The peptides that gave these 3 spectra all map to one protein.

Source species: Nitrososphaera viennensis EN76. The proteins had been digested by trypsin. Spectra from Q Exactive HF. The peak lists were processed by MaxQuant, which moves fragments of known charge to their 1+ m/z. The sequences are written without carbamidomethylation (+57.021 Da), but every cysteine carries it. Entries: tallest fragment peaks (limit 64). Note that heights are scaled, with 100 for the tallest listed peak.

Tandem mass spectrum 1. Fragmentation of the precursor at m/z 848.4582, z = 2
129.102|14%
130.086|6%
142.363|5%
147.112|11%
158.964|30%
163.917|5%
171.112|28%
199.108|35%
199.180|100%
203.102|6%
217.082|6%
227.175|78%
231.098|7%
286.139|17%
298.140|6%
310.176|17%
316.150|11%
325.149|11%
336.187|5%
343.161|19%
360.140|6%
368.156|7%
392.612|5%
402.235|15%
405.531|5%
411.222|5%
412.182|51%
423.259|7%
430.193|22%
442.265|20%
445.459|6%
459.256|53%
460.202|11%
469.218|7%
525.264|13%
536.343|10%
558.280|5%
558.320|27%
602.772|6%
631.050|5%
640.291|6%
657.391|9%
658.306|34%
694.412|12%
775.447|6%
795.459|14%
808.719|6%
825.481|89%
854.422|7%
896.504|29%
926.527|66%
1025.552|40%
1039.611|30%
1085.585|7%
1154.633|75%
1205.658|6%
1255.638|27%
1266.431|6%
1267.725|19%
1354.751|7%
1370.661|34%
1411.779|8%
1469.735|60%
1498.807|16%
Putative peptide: IIVDTEETTGTLLYK [99%]
Ion assignments: {"147.112": "y_1", "310.176": "y_2", "423.259": "y_3", "536.343": "y_4", "694.412": "y_6", "795.459": "y_7", "896.504": "y_8", "1025.552": "y_9", "1255.638": "y_11", "1370.661": "y_12", "1469.735": "y_13", "227.175": "b_2", "129.102": "y_1-H2O", "130.086": "y_1-NH3", "199.180": "a_2", "298.140": "int(VDT-H2O)", "316.150": "int(VDT)", "360.140": "int(TEE)"}

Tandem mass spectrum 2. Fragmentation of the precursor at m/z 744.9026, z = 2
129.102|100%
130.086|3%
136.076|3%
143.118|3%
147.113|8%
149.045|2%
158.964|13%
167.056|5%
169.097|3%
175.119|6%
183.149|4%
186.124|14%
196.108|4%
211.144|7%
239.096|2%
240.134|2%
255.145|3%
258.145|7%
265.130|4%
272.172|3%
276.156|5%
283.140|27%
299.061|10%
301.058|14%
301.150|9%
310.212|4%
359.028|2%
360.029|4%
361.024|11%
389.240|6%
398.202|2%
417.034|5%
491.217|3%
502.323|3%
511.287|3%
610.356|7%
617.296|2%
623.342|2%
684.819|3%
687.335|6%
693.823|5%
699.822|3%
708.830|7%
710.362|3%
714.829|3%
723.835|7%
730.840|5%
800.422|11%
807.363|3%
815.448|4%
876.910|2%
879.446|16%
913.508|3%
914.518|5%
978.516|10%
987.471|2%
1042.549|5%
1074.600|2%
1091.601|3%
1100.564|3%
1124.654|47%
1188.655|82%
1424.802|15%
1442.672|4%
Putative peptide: DGKPLVTM(ox)EIIEK [99%]
Ion assignments: {"147.113": "y_1", "276.156": "y_2", "389.240": "y_3", "502.323": "y_4", "879.446": "y_7", "978.516": "y_8", "1091.601": "y_9", "1188.655": "y_10", "301.150": "b_3", "398.202": "b_4", "511.287": "b_5", "610.356": "b_6", "1100.564": "b_10", "129.102": "y_1-H2O", "130.086": "y_1-NH3", "258.145": "y_2-H2O", "815.448": "y_7-CH4SO", "914.518": "y_8-CH4SO", "1124.654": "y_10-CH4SO", "283.140": "b_3-H2O", "310.212": "int(PLV)", "491.217": "int(TM(ox)EI)", "687.335": "int(PLVTM(ox)E)"}

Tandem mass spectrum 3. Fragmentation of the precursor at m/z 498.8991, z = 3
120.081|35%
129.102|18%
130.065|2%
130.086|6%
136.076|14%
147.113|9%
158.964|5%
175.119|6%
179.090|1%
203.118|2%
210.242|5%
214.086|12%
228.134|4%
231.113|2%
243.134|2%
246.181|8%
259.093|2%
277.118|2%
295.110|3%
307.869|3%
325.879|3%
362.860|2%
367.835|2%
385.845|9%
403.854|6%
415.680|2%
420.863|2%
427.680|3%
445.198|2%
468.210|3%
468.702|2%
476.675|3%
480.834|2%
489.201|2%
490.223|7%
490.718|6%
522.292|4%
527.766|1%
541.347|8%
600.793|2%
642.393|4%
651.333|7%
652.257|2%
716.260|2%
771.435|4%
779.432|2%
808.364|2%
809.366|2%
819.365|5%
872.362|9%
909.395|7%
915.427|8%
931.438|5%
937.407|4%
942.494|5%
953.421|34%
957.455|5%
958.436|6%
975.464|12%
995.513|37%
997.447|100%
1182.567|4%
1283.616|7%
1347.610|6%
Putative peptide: FM(ox)EEYKEFEVK [99%]
Ion assignments: {"147.113": "y_1", "246.181": "y_2", "522.292": "y_4", "651.333": "y_5", "779.432": "y_6", "942.494": "y_7", "600.793": "y_9++", "1347.610": "y_10", "295.110": "b_2", "716.260": "b_5", "129.102": "y_1-H2O", "130.086": "y_1-NH3", "1182.567": "y_9-H2O", "1283.616": "y_10-CH4SO", "231.113": "b_2-CH4SO", "489.201": "b_4-CH4SO", "652.257": "b_5-CH4SO", "909.395": "b_7-CH4SO", "120.081": "imm. F", "136.076": "imm. Y"}

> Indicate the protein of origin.
DNA-directed RNA polymerase subunit beta (rpoB, A0A060HG39).

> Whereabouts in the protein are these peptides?
IIVDTEETTGTLLYK (140-154), DGKPLVTMEIIEK (546-558), FMEEYKEFEVK (784-794).

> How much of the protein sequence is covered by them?
The peptides include 39 of the 1085 residues of the protein (4%).